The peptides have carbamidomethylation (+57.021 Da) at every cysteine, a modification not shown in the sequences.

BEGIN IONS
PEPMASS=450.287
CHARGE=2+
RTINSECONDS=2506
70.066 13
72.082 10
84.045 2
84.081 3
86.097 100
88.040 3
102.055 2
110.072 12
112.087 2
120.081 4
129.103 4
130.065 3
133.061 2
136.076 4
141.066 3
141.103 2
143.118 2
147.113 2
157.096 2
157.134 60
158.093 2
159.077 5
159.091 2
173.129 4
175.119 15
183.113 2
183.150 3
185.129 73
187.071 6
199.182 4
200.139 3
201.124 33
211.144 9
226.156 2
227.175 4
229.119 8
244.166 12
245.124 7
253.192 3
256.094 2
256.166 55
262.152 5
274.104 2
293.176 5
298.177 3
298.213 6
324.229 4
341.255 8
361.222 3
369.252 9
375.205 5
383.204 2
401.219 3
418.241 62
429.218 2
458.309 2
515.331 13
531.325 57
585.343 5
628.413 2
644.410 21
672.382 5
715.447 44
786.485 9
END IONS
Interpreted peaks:
mz,ion
72.082,immonium V
86.097,immonium L/I
112.087,immonium R-NH3
129.103,internal GV-CO
157.096,internal GV
157.134,a2
158.093,y1-NH3
175.119,y1
185.129,b2
199.182,internal LL-CO
227.175,internal LL
245.124,y2-NH3
256.166,b3
262.152,y2
298.213,internal ALL
341.255,a4
361.222,y3
369.252,b4
401.219,y4-NH3
418.241,y4
531.325,y5
644.410,y6
715.447,y7
786.485,y8
ID: LAALLGVSR
Reliability: confident, 99%
Molecular formula: C40H74N12O11
Intensity explained: 74%
Backbone bonds with an ion: 8 of 8
Organism: Frankia alni
Observed mass: 898.559 Da
Residues the ladder does not order: none

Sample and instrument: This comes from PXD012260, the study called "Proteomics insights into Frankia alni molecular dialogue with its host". organism=Frankia alni ACN14a. Sample details: strain: ACN14a. Cleavage enzyme: trypsin. Source instrument: Q Exactive.